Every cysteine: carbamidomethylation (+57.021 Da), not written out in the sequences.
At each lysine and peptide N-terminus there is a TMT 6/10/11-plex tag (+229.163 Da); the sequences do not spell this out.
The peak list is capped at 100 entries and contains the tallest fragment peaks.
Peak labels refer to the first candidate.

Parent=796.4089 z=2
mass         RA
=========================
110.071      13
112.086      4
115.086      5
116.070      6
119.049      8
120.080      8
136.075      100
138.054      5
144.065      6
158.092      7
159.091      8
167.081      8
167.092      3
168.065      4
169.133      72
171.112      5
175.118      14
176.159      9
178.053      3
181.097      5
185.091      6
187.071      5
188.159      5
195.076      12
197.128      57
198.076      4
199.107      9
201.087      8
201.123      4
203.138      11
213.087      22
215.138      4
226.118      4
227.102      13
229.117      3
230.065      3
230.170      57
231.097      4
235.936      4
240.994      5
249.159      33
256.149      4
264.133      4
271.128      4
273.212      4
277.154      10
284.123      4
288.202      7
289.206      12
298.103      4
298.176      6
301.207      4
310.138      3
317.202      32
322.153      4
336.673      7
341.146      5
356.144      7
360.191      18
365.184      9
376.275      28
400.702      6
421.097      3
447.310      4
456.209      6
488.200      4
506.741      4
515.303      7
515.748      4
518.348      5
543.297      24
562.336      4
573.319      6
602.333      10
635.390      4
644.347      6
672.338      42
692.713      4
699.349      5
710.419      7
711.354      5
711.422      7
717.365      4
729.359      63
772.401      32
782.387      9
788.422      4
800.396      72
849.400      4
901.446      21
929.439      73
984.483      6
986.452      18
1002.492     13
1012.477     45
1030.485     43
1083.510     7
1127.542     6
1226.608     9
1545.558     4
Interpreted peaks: y2 +LA = 203.138 | b1 +S = 317.202 | b3 +PE = 543.297 | b4 +E = 672.338 | b5 +G = 729.359 | b6 +A = 800.396 | b7 +E = 929.439 | b8 +T = 1030.485 | b9 +P = 1127.542 | b10 +V = 1226.608 | b5-H2O = 711.354 | b6-H2O = 782.387 | b8-H2O = 1012.477 | a1 = 289.206 | a3 = 515.303 | a4 = 644.347 | a6 = 772.401 | a7 = 901.446 | a8 = 1002.492 | int. PV-CO = 169.133 | int. TP-CO = 171.112 | int. TP-H2O = 181.097 | int. EG = 187.071 | int. PV = 197.128 | int. TP = 199.107 | int. AE = 201.087 | int. ET-H2O = 213.087 | int. PE = 227.102 | int. ET = 231.097 | int. YL-CO = 249.159 | int. YL = 277.154 | int. TPV = 298.176 | int. PEE = 356.144 | int. PVY = 360.191 | imm(Y) = 136.075 | cleaved tag = 230.170
Suggested sequence: SPEEGAETPVYLA
Certainty: near certain
Molecular formula: C68[13C]4H111N14[15N]O25 | Calculated monoisotopic mass: 1590.7980 Da | Precursor mass error: +3.3 ppm | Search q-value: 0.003 | Species: Homo sapiens | Order taken from the database: P2-E3, L12-A13

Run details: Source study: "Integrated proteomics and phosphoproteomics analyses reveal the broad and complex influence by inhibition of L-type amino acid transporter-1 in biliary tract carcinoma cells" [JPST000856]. Sample origin: Homo sapiens. The proteins were cleaved with trypsin. Instrument used: Q Exactive.